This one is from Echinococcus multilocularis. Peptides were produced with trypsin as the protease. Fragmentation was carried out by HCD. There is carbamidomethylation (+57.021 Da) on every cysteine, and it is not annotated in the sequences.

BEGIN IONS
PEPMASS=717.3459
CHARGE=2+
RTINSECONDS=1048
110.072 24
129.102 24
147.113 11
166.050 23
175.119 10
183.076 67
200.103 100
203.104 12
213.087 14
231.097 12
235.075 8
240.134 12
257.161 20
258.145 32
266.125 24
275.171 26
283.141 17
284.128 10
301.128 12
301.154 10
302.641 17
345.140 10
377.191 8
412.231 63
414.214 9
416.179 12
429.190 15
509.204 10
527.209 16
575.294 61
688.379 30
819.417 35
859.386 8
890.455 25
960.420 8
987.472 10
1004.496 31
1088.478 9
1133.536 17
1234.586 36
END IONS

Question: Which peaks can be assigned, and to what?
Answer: y1 +K (147.113) | y2 +Q (275.171) | y3 +H (412.231) | y4 +Y (575.294) | y5 +I (688.379) | y6 +M (819.417) | y7 +A (890.455) | y8 +N (1004.496) | y9 +E (1133.536) | y10 +T (1234.586) | b2 +AQ (200.103) | b3 +T (301.154) | y1-H2O (129.102) | y2-H2O (257.161) | y2-NH3 (258.145) | y8-NH3 (987.472) | b2-NH3 (183.076) | b3-H2O (283.141) | b3-NH3 (284.128) | b5-NH3 (527.209) | int(TE-CO) (203.104) | int(TE-H2O) (213.087) | int(TE) (231.097) | int(HQ) (266.125) | int(YH) (301.128) | int(TEN) (345.140) | int(IYH) (414.214) | int(TENA) (416.179) | int(YHQ) (429.190) | imm H (110.072)

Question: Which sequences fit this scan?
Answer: AQTENAMIYHQK (secure, 99%)

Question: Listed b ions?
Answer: b2 and b3.

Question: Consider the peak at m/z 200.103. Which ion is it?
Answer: The peak at m/z 200.103 is assigned to b2, which represents the first 2 residues (AQ), charge 1+.

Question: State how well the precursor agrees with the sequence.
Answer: Calc. m/z 717.3457, error +0.2 ppm.